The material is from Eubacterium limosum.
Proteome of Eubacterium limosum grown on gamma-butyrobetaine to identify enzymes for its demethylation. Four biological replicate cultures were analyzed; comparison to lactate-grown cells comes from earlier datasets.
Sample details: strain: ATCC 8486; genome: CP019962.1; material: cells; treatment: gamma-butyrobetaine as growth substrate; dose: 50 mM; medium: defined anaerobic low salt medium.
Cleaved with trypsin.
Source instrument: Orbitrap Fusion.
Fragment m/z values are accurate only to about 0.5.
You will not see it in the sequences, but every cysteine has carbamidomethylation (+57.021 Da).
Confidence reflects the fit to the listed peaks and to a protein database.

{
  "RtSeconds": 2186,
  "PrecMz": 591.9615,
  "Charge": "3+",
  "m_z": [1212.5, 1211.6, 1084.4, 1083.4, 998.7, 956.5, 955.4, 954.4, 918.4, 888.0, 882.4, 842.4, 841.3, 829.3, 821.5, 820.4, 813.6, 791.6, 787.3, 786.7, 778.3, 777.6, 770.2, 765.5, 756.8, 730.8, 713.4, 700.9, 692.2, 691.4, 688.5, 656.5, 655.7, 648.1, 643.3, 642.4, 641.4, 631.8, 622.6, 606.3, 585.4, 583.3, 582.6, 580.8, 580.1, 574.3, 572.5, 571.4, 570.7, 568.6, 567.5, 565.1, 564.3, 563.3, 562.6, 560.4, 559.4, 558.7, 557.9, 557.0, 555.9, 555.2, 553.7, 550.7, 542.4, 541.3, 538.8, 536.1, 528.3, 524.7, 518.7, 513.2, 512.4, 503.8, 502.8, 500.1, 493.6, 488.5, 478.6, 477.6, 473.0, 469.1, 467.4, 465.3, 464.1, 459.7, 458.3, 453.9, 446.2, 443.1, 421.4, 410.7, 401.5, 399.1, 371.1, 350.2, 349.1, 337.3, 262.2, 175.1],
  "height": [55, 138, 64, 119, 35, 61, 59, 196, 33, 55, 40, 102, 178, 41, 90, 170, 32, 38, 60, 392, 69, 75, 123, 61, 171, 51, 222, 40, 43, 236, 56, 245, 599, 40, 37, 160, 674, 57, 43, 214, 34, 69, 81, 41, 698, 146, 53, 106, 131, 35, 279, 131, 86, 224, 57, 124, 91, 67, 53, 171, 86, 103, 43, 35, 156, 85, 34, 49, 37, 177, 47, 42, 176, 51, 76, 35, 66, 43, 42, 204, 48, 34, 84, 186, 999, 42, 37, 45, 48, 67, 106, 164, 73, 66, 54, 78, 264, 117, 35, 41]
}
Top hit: MAPVLEEALEQVDSSR (prob. 0.99)
Modified residues: none
Theoretical neutral mass: 1772.8615 Da
Error: +0.7 ppm
Intensity explained: 60%
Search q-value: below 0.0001
Order not shown by the fragments: M1-A2, P3-V4, S15-R16
Interpreted peaks:
  262.2 y2
  349.1 y3
  350.2 y3 isotope
  399.1 b4
  410.7 y7^2
  421.4 b8^2
  446.2 y4-18
  464.1 y4
  465.3 y4 isotope
  467.4 y8^2
  477.6 b9^2
  502.8 y9^2
  512.4 b5
  542.4 b10^2
  563.3 y5
  564.3 y5 isotope
  567.5 y10^2
  606.3 b11^2
  631.8 y11^2
  641.4 b6
  642.4 b6 isotope
  655.7 b12^2
  688.5 y12^2
  691.4 y6
  692.2 y6 isotope
  713.4 b13^2
  756.8 b14^2
  786.7 y14^2
  820.4 y7
  821.5 y7 isotope
  841.3 b8
  842.4 b8 isotope
  954.4 b9
  955.4 b9 isotope
  1083.4 b10
  1084.4 b10 isotope
  1211.6 b11
  1212.5 b11 isotope